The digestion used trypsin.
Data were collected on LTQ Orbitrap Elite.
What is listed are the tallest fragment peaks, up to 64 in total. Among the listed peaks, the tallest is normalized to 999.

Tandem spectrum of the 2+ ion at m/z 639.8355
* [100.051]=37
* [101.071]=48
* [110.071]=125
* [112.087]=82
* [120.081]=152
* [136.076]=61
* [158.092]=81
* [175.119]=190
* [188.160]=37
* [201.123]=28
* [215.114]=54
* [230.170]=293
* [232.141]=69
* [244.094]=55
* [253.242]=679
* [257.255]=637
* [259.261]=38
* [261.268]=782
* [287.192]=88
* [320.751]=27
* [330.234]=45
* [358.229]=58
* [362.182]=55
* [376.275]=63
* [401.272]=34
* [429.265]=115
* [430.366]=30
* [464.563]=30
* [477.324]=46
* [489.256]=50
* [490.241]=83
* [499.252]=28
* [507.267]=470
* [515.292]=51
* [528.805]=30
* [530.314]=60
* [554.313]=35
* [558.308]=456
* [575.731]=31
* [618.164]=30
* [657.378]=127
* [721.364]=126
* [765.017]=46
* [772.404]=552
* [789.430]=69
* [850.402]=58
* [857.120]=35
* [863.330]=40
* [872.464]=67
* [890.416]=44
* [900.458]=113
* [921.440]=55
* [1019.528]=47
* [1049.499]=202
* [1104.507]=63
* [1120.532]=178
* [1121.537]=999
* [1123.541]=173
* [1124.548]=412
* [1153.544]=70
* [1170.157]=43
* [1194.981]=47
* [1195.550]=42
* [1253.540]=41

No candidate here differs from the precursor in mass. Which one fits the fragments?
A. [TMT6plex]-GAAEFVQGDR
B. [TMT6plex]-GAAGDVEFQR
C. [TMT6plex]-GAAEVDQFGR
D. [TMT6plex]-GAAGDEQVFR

C, that is, [TMT6plex]-GAAEVDQFGR. Count the b and y ions that match: 8 for A, 6 for B, 13 for C and 6 for D.

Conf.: 0.99
Fragment annotation:
- 772.404: b6
- 507.267: y4
- 558.308: b4
- 230.170: intact tag
- 175.119: y1
- 120.081: imm F
- 657.378: b5
- 721.364: y6
- 429.265: b3
- 900.458: b7
- 287.192: b1
- 490.241: y4-NH3
- 112.087: imm R-NH3
- 158.092: y1-NH3
- 232.141: y2
- 872.464: a7
- 530.314: a4
- 850.402: y7
- 358.229: b2
- 362.182: y3-NH3
- 921.440: y8
- 215.114: y2-NH3
- 489.256: y4-H2O
- 101.071: imm Q
- 330.234: a2
- 401.272: a3